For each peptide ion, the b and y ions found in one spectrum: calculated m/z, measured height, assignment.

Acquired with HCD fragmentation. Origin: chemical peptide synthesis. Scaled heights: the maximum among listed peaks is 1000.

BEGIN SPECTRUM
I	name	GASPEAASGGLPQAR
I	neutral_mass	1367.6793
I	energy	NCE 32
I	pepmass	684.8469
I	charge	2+
#mass | RelativeIntensity | Annotation
129.066 | 50 | b2
175.119 | 50 | y1
216.098 | 70 | b3
246.156 | 40 | y2
313.151 | 20 | b4
374.215 | 20 | y3
442.193 | 50 | b5
471.267 | 560 | y4
513.230 | 100 | b6
577.302 | 830 | y12(2+)
584.267 | 70 | b7
584.352 | 60 | y5
620.818 | 100 | y13(2+)
641.373 | 180 | y6
671.299 | 30 | b8
698.394 | 520 | y7
785.426 | 1000 | y8
856.464 | 710 | y9
898.427 | 30 | b11
927.501 | 590 | y10
1056.543 | 190 | y11
1153.596 | 170 | y12
1240.628 | 10 | y13
END SPECTRUM

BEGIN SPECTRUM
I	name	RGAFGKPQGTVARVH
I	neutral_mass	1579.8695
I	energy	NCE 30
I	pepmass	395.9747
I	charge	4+
#mass | RelativeIntensity | Annotation
156.077 | 350 | y1
214.130 | 30 | b2
241.645 | 30 | y4(2+)
255.145 | 70 | y2
285.167 | 300 | b3
291.180 | 80 | y5(2+)
309.180 | 30 | b6(2+)
322.182 | 740 | y9(3+)
341.703 | 40 | y6(2+)
357.706 | 70 | b7(2+)
364.881 | 20 | y10(3+)
370.214 | 150 | y7(2+)
411.246 | 140 | y3
421.735 | 20 | b8(2+)
432.235 | 320 | b4
434.243 | 130 | y8(2+)
442.918 | 310 | b13(3+)
450.246 | 100 | b9(2+)
475.941 | 50 | b14(3+)
482.283 | 620 | y4
482.770 | 520 | y9(2+)
489.257 | 1000 | b5
500.770 | 80 | b10(2+)
575.328 | 50 | y11(2+)
581.352 | 270 | y5
617.352 | 520 | b6
682.399 | 90 | y6
713.407 | 20 | b14(2+)
739.421 | 510 | y7
867.480 | 180 | y8
964.532 | 40 | y9
END SPECTRUM

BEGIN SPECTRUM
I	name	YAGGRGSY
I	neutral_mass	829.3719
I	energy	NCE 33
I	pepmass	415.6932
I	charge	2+
#mass | RelativeIntensity | Annotation
182.081 | 40 | y1
235.108 | 80 | b2
325.156 | 10 | b7(2+)
505.252 | 10 | b5
539.257 | 40 | y5
596.279 | 1000 | y6
649.305 | 30 | b7
667.316 | 830 | y7
END SPECTRUM

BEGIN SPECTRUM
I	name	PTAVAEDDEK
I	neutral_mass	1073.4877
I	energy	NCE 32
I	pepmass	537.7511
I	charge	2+
#mass | RelativeIntensity | Annotation
147.113 | 100 | y1
199.108 | 390 | b2
270.145 | 300 | b3
276.155 | 260 | y2
369.213 | 150 | b4
391.182 | 130 | y3
440.250 | 30 | b5
506.209 | 160 | y4
569.293 | 10 | b6
635.252 | 190 | y5
684.320 | 30 | b7
706.289 | 680 | y6
799.347 | 100 | b8
805.357 | 450 | y7
876.395 | 1000 | y8
977.442 | 790 | y9
END SPECTRUM

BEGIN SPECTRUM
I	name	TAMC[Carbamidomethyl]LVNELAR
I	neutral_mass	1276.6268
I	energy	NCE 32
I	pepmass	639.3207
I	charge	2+
#mass | RelativeIntensity | Annotation
173.092 | 500 | b2
175.119 | 130 | y1
246.156 | 120 | y2
304.133 | 90 | b3
359.240 | 120 | y3
464.163 | 70 | b4
487.758 | 90 | y8(2+)
488.283 | 120 | y4
553.278 | 60 | y9(2+)
577.247 | 50 | b5
602.326 | 710 | y5
701.394 | 1000 | y6
814.478 | 950 | y7
974.509 | 990 | y8
1105.549 | 460 | y9
1176.586 | 20 | y10
END SPECTRUM

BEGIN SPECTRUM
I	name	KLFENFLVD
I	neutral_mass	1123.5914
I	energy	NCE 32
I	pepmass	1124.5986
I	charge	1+
#mass | RelativeIntensity | Annotation
389.255 | 395 | b3
518.297 | 494 | b4
632.340 | 346 | b5
779.409 | 556 | b6
892.493 | 1000 | b7
991.561 | 383 | b8
END SPECTRUM

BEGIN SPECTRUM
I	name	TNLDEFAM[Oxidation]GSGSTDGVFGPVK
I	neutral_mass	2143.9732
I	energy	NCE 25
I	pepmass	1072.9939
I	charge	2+
#mass | RelativeIntensity | Annotation
216.098 | 250 | b2
343.234 | 150 | y3
400.255 | 550 | y4
444.209 | 200 | b4
547.324 | 550 | y5
573.251 | 300 | b5
703.414 | 200 | y7
720.320 | 200 | b6
786.872 | 100 | y16(2+)
791.357 | 250 | b7
818.441 | 100 | y8
851.393 | 100 | y17(2+)
908.907 | 150 | y18(2+)
919.488 | 150 | y9
938.392 | 250 | b8
965.449 | 250 | y19(2+)
995.414 | 100 | b9
1006.520 | 200 | y10
1063.542 | 800 | y11
1082.446 | 200 | b10
1150.574 | 300 | y12
1207.595 | 1000 | y13
1354.631 | 550 | y14
1425.668 | 700 | y15
1572.736 | 400 | y16
1598.664 | 150 | b16
1701.779 | 100 | y17
END SPECTRUM

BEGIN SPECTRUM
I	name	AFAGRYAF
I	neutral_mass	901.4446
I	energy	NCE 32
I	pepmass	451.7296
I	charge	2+
#mass | RelativeIntensity | Annotation
166.086 | 60 | y1
219.113 | 150 | b2
237.123 | 10 | y2
503.272 | 30 | b5
556.288 | 10 | y4
613.309 | 250 | y5
666.336 | 40 | b6
684.346 | 1000 | y6
737.373 | 30 | b7
831.415 | 70 | y7
END SPECTRUM

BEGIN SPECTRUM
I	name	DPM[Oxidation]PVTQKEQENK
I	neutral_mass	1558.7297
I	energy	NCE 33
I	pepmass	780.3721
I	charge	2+
#mass | RelativeIntensity | Annotation
147.113 | 50 | y1
213.087 | 60 | b2
261.156 | 180 | y2
360.122 | 150 | b3
390.198 | 50 | y3
457.175 | 30 | b4
502.754 | 10 | y8(2+)
518.257 | 80 | y4
552.288 | 10 | y9(2+)
556.244 | 70 | b5
600.815 | 410 | y10(2+)
647.299 | 90 | y5
650.298 | 30 | b11(2+)
657.291 | 20 | b6
674.332 | 170 | y11(2+)
722.859 | 700 | y12(2+)
775.394 | 100 | y6
785.350 | 10 | b7
903.453 | 90 | y7
1004.501 | 320 | y8
1042.487 | 10 | b9
1103.569 | 70 | y9
1200.622 | 1000 | y10
1299.589 | 30 | b11
1347.657 | 50 | y11
END SPECTRUM

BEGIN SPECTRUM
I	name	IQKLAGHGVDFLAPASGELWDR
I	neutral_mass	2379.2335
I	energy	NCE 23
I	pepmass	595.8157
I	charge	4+
#mass | RelativeIntensity | Annotation
175.119 | 20 | y1
242.150 | 40 | b2
290.146 | 30 | y2
295.158 | 20 | y4(2+)
388.190 | 20 | y6(2+)
427.243 | 20 | b12(3+)
431.706 | 50 | y7(2+)
450.922 | 40 | b13(3+)
476.225 | 190 | y3
483.273 | 40 | b14(3+)
506.952 | 20 | b15(3+)
510.285 | 10 | b10(2+)
515.751 | 650 | y9(2+)
535.963 | 20 | b16(3+)
551.270 | 40 | y10(2+)
583.819 | 150 | b11(2+)
589.309 | 160 | y4
597.984 | 20 | b18(3+)
640.362 | 290 | b12(2+)
675.880 | 1000 | b13(2+)
718.352 | 50 | y5
724.406 | 20 | b14(2+)
759.925 | 150 | b15(2+)
775.373 | 120 | y6
803.441 | 50 | b16(2+)
831.952 | 60 | b17(2+)
862.405 | 160 | y7
896.473 | 130 | b18(2+)
933.442 | 60 | y8
953.015 | 10 | b19(2+)
1030.495 | 100 | y9
1350.753 | 20 | b13
END SPECTRUM

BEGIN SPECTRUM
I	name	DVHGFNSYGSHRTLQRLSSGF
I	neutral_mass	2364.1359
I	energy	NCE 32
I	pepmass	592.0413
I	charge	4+
#mass | RelativeIntensity | Annotation
166.086 | 190 | y1
205.095 | 20 | b4(2+)
223.108 | 80 | y2
335.651 | 20 | b6(2+)
352.162 | 110 | b3
379.167 | 40 | b7(2+)
409.183 | 50 | b4
434.574 | 10 | y11(3+)
482.592 | 40 | y13(3+)
536.946 | 40 | y14(3+)
556.251 | 50 | b5
565.957 | 30 | y15(3+)
582.828 | 30 | y10(2+)
651.357 | 100 | y11(2+)
656.998 | 40 | b17(3+)
670.294 | 90 | b6
672.001 | 20 | y18(3+)
694.873 | 120 | y12(2+)
717.688 | 80 | y19(3+)
723.384 | 1000 | y13(2+)
734.026 | 60 | b20(3+)
757.326 | 130 | b7
794.416 | 10 | y7
804.916 | 210 | y14(2+)
848.432 | 60 | y15(2+)
905.453 | 40 | y16(2+)
1008.547 | 10 | y9
END SPECTRUM

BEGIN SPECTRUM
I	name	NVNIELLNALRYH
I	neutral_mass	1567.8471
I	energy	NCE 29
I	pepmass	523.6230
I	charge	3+
#mass | RelativeIntensity | Annotation
156.077 | 280 | y1
214.119 | 540 | b2
319.140 | 120 | y2
328.162 | 130 | b3
330.185 | 20 | y5(2+)
387.206 | 90 | y6(2+)
441.246 | 40 | b4
443.748 | 150 | y7(2+)
475.241 | 150 | y3
500.290 | 190 | y8(2+)
564.812 | 400 | y9(2+)
570.288 | 30 | b5
588.325 | 180 | y4
621.354 | 280 | y10(2+)
659.362 | 200 | y5
678.375 | 1000 | y11(2+)
683.372 | 50 | b6
727.909 | 60 | y12(2+)
773.405 | 470 | y6
886.489 | 280 | y7
999.573 | 180 | y8
1128.616 | 190 | y9
END SPECTRUM